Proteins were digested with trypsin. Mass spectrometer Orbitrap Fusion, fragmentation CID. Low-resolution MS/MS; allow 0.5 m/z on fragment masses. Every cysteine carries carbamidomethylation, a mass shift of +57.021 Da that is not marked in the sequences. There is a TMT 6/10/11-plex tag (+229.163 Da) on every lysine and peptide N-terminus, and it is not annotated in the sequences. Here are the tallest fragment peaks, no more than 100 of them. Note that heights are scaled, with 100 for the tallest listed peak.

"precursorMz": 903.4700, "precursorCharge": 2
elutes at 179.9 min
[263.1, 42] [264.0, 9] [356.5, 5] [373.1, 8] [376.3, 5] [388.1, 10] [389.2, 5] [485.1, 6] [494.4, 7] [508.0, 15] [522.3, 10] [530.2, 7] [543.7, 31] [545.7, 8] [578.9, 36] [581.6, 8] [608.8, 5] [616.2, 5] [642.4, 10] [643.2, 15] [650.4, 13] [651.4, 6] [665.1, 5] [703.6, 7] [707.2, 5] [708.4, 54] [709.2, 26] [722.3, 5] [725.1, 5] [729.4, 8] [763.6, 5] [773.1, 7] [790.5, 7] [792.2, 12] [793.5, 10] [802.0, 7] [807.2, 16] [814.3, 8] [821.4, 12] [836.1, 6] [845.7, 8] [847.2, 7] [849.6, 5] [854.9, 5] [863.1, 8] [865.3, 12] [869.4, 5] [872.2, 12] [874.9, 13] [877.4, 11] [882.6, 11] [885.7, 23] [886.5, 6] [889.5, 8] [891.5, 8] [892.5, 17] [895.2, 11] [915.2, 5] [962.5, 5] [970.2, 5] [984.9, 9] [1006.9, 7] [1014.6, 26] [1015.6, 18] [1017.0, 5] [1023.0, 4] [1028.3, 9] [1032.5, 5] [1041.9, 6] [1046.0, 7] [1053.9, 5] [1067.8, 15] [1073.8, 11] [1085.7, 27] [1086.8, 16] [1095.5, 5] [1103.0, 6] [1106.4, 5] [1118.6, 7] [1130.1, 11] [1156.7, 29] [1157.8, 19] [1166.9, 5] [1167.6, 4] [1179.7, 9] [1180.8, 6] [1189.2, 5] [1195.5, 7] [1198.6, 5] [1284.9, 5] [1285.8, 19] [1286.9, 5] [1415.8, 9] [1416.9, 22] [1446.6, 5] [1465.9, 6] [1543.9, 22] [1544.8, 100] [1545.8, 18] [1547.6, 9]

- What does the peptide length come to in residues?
  Number of residues: 15.

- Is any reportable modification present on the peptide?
  No reportable modification.

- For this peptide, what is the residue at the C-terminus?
  F, phenylalanine.

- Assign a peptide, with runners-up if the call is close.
  SADLLADVAAQMQPF
Reliability: 99%

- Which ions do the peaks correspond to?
  y2 263.1; y4 522.3; y5 650.4; y8 891.5; b5 729.4; b8 1014.6; b9 1085.7; b10 1156.7; b11 1284.9; b12 1415.8; b13 1543.9; y5 M+1 651.4; b8 M+1 1015.6; b9 M+1 1086.8; b10 M+1 1157.8

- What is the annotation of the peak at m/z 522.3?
  m/z 522.3, ion y4, the last 4 residues (MQPF), charge 1+.